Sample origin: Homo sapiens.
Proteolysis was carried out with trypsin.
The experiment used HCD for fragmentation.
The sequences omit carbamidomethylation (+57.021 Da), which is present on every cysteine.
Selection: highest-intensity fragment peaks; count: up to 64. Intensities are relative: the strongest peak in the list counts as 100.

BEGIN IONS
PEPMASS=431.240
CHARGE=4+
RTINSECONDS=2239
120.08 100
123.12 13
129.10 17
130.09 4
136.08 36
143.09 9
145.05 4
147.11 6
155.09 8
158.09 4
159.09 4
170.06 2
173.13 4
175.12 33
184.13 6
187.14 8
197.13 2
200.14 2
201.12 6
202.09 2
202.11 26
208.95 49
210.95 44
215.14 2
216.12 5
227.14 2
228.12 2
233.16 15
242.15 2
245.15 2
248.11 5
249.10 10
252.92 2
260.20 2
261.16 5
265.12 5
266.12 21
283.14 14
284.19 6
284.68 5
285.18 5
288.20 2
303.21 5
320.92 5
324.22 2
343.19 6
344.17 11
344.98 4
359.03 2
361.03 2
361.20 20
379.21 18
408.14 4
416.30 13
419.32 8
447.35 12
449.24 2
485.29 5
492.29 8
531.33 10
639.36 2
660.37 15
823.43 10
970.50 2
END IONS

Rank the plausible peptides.
HQILFLFYEDIKR
Chance of being right: 99%

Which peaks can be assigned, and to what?
120.08 is immonium F, 136.08 is immonium Y, 158.09 is y1-NH3, 175.12 is y1, 200.14 is y3-NH3^2, 233.16 is internal LF-CO, 242.15 is internal QI, 248.11 is b2-H2O, 249.10 is b2-NH3, 261.16 is internal LF, 266.12 is b2, 303.21 is y2, 361.20 is b3-H2O, 379.21 is b3, 408.14 is internal YED, 416.30 is y3, 492.29 is b4, 531.33 is y4, 639.36 is b5, 660.37 is y5, 823.43 is y6, 970.50 is y7